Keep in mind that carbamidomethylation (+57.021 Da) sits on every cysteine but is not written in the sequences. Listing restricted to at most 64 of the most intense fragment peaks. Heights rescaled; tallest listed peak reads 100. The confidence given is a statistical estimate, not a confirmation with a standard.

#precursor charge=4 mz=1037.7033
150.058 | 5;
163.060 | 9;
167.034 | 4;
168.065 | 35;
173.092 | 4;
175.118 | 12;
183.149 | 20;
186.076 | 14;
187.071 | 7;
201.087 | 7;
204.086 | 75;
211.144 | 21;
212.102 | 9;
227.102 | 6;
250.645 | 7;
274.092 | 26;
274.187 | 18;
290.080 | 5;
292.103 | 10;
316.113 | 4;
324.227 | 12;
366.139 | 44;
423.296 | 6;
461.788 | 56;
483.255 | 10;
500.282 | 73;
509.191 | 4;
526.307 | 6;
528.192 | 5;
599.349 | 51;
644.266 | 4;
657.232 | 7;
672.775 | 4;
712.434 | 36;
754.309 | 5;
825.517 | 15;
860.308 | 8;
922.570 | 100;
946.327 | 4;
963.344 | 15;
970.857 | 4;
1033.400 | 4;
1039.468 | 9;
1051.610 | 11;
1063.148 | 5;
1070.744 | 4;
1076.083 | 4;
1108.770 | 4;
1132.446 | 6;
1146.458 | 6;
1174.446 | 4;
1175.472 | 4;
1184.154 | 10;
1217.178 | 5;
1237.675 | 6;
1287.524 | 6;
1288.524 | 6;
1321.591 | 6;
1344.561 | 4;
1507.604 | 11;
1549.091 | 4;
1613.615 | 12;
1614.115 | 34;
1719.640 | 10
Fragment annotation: y8 922.570 | y4 500.282 | y8++ 461.788 | y5 599.349 | y6 712.434 | b28++ M+1 1614.115 | internal PL 211.144 | internal PL-CO 183.149 | y2 274.187 | y7 825.517 | b9 963.344 | y1 175.118 | internal PLI 324.227 | b28++ 1613.615 | b14 1507.604 | y9 1051.610 | y4-NH3 483.255 | internal NP 212.102 | internal EG 187.071 | b2 201.087 | y4++ 250.645 | y9++ 526.307 | y11 1237.675 | internal PLIV 423.296 | b12 M+1 1288.524 | b12 1287.524 | internal EP 227.102 | internal CE 290.080 | internal EGE 316.113 | b27++ 1549.091 | internal PCNH 509.191 | b11 1174.446 | b9-NH3 946.327 | a2 173.092
Top hit: AEGQSCESNPNLGYPCNHVM(+15.99)LSCCEGEEPLIVPEVR [probable]
Modified residues: oxidation on M20
Precursor error: -0.2 ppm
Intensity explained: 64%
Cleavages seen: 14 of 35
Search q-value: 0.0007
Order not shown by the fragments: A1-E2, G3-N9, P10-N11, G13-Y14, P15-E25, G26-E27, P33-E34

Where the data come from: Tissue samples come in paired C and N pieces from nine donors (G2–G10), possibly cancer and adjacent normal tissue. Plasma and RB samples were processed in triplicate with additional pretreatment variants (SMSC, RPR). Digested with trypsin. Fragmentation was carried out by HCD.